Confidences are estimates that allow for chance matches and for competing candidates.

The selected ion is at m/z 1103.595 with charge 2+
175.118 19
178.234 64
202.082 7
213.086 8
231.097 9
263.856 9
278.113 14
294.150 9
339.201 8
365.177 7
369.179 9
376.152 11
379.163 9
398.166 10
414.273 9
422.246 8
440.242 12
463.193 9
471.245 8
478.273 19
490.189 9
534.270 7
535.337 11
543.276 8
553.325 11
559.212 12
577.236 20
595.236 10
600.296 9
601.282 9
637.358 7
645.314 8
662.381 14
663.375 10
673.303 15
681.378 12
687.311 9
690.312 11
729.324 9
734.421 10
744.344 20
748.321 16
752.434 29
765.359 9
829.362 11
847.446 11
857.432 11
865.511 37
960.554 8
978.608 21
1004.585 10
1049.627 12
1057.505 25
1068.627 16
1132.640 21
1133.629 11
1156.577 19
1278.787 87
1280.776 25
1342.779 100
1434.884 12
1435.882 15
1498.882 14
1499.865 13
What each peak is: 213.086 b2-H2O, 231.097 b2, 294.150 y2, 339.201 int PIGA, 376.152 b3-H2O, 379.163 int TYN, 414.273 y4-CH4SO, 478.273 y4, 490.189 b4-H2O, 577.236 b5-H2O, 595.236 b5, 662.381 y6, 663.375 y13-NH3++, 690.312 b6-H2O, 748.321 b7-NH3, 1004.585 y9, 1057.505 b10-NH3, 1132.640 y11, 1278.787 y13-CH4SO, 1342.779 y13, 1498.882 y15
Assignment: ETYNSLGVPIGATIQAILAM[+15.9949]K (prob. 90%)
Modifications: oxidation on M20
Cleavages seen: 9 of 20
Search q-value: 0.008
Neutral mass: 2205.175 Da
Residues the ladder does not order: E1-T2, Y3-S5, G7-V8, P9-I10, G11-A12, T13-Q15, A16-I17, L18-A19, M20-K21

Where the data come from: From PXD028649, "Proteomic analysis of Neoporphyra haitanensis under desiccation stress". Sample source (organism): Pyropia haitanensis. The proteins were cleaved with trypsin. Instrument: Orbitrap Fusion Lumos (fragmentation by HCD).